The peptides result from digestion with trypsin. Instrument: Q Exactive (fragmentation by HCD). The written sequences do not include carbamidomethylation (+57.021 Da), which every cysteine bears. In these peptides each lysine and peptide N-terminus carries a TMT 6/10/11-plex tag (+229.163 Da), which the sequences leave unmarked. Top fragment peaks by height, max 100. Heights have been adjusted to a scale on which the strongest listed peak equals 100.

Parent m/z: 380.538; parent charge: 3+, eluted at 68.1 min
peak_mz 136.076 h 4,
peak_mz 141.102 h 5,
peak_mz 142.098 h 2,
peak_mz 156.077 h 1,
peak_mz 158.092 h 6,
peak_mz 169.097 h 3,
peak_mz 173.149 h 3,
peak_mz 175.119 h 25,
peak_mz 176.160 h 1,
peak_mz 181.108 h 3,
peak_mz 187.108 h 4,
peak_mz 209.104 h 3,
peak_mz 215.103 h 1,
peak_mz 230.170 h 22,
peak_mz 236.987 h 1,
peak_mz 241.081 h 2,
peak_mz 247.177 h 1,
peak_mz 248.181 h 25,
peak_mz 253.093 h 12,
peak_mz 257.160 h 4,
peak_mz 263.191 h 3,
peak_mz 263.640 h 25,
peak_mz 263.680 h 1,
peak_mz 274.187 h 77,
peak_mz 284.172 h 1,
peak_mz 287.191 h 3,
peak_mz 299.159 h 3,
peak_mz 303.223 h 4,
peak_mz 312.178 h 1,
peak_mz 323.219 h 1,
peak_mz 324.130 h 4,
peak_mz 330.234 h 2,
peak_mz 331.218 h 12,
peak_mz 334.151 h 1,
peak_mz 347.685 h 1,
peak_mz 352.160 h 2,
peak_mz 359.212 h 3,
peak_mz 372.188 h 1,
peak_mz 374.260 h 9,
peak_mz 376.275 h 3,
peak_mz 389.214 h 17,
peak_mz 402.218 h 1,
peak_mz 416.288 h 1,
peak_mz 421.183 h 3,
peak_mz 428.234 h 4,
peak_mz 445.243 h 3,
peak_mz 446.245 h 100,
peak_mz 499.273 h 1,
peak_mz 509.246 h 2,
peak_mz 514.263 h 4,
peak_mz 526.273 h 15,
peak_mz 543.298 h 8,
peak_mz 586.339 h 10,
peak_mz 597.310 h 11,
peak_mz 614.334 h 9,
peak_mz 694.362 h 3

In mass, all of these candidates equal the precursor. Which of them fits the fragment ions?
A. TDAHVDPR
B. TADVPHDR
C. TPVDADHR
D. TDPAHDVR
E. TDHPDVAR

Final answer: D, TDPAHDVR. Ion types: b and y; matched: 5 for A, 2 for B, 3 for C, 13 for D and 5 for E.

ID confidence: confident
Marked peaks: 141.102 is int. PA-CO | 158.092 is y1-NH3 | 169.097 is int. PA | 175.119 is y1 | 181.108 is int. AH-CO | 187.108 is int. DV-CO | 209.104 is int. AH | 215.103 is int. DV | 230.170 is tag ion | 253.093 is int. HD | 257.160 is y2-NH3 | 263.640 is y4(2+) | 274.187 is y2 | 299.159 is y5(2+) | 303.223 is a1 | 324.130 is int. AHD | 331.218 is b1 | 347.685 is y6(2+) | 352.160 is int. HDV | 372.188 is y3-NH3 | 389.214 is y3 | 421.183 is int. DPAH | 428.234 is b2-H2O | 446.245 is b2 | 509.246 is y4-NH3 | 526.273 is y4 | 543.298 is b3 | 586.339 is a4 | 597.310 is y5 | 614.334 is b4 | 694.362 is y6